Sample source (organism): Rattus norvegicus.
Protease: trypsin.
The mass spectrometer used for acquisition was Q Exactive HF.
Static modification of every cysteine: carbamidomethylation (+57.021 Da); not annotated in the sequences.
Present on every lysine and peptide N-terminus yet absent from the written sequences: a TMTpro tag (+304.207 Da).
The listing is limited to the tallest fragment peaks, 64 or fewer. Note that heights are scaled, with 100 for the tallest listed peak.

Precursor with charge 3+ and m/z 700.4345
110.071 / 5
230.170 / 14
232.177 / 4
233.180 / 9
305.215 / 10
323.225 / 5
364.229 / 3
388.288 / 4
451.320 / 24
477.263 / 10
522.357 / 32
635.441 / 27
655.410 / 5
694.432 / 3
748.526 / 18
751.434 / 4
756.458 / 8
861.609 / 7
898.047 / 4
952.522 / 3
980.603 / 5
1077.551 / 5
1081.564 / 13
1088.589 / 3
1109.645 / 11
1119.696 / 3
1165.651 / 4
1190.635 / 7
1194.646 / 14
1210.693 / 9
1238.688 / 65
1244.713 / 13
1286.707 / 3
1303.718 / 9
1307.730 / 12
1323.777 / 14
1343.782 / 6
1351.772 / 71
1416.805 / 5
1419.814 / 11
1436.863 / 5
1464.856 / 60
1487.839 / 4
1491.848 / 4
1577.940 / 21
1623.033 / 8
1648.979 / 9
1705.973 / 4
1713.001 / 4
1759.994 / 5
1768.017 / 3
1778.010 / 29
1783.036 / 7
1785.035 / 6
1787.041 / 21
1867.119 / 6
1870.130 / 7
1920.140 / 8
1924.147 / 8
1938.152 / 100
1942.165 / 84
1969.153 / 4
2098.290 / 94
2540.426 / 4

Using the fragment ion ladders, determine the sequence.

The 3+ precursor ion, m/z 700.4345, has neutral mass 2098.282 Da.

y series (read from the C-terminus; start 19.018, water plus a proton):
y1 451.320: +432.302 = K(+304.21)
y2 522.357: +71.037 = A
y3 635.441: +113.084 = L/I
y4 748.526: +113.085 = L/I
y5 861.609: +113.083 = L/I
y7 1119.696: +258.087 = tentatively E + E
y9 1623.033: +503.337 = a gap, perhaps A + K(+304.21)
From the end of the y ladder to the whole peptide (MH+): 476.26 = a gap, perhaps D + G, after taking off the terminal +304.21

b ladder, read from the N-terminal end, beginning with a proton (1.007):
b2 477.263: +476.256 = a gap, perhaps D + G, after taking off the terminal +304.21
b4 980.603: +503.340 = a gap, perhaps A + K(+304.21)
b5 1109.645: +129.042 = E
b6 1238.688: +129.043 = E
b7 1351.772: +113.084 = L/I
b8 1464.856: +113.084 = L/I
b9 1577.940: +113.084 = L/I
b10 1648.979: +71.039 = A
Gap between the last b ion and the whole peptide (MH+, less water): 432.30 = K(+304.21)

From these steps alone: [476.256 Da][503.340 Da]EELLLAK. Read L as L or I.

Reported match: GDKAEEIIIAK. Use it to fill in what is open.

(tmtpro)-GD accounts for the 476.256 gap (calc. 476.256).
K(tmtpro)A accounts for the 503.340 gap (calc. 503.339).
The peptide's calculated mass is 2098.282 Da.

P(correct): 99%
Peak identities: {"305.215": "cleaved tag", "451.320": "y1+", "477.263": "b2+", "522.357": "y2+", "635.441": "y3+", "694.432": "precursor-H2O+++", "748.526": "y4+", "861.609": "y5+", "980.603": "b4+", "1109.645": "b5+", "1119.696": "y7+", "1210.693": "a6+", "1238.688": "b6+", "1323.777": "a7+", "1351.772": "b7+", "1436.863": "a8+", "1464.856": "b8+", "1577.940": "b9+", "1623.033": "y9+", "1648.979": "b10+"}